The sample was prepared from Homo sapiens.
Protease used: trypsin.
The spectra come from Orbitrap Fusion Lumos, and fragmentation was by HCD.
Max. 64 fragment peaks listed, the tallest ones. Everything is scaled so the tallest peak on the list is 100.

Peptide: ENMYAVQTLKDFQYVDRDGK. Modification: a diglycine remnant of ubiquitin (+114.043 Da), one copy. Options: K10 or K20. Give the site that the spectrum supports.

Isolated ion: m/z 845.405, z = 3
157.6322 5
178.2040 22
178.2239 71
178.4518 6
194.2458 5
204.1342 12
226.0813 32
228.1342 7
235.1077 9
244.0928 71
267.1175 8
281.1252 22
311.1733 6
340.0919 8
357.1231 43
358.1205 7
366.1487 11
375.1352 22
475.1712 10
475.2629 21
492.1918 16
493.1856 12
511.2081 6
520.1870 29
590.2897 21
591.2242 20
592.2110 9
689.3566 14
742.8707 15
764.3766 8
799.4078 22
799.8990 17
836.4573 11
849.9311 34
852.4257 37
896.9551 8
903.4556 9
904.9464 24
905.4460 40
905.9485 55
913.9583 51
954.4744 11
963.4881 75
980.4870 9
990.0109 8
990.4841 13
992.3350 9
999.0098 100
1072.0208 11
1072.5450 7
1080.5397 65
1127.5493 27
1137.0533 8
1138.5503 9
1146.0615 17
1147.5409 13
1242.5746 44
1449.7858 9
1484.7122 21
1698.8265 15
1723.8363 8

y7 at 852.4257, y9 at 1127.5493 and y10 at 1242.5746: consistent with K10, not with K20. K10 carries the modification: ENMYAVQTLK[GG]DFQYVDRDGK.

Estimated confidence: 99%
Assigned peaks:
ion	m/z
y16++	999.0098
y15++	963.4881
b2	244.0928
y17++	1080.5397
y14-NH3++ 13C	905.9485
y14++	913.9583
y10	1242.5746
b3-H2O	357.1231
y14-NH3++	905.4460
y7	852.4257
y13++	849.9311
b2-H2O	226.0813
b4-H2O	520.1870
y9	1127.5493
y14-H2O++	904.9464
y12++	799.4078
b3	375.1352
y4	475.2629
y11	1484.7122
y5	590.2897
b5-H2O	591.2242
y18++	1146.0615
y13	1698.8265
y11++	742.8707
y6	689.3566
y16-NH3++	990.4841
y2	204.1342
y17-NH3++	1072.0208
MYA internal	366.1487
y15-H2O++	954.4744
YA internal	235.1077
y8	980.4870
b5-NH3	592.2110
y18+++	764.3766
y16-H2O++	990.0109
y18-H2O++	1137.0533
VQ internal	228.1342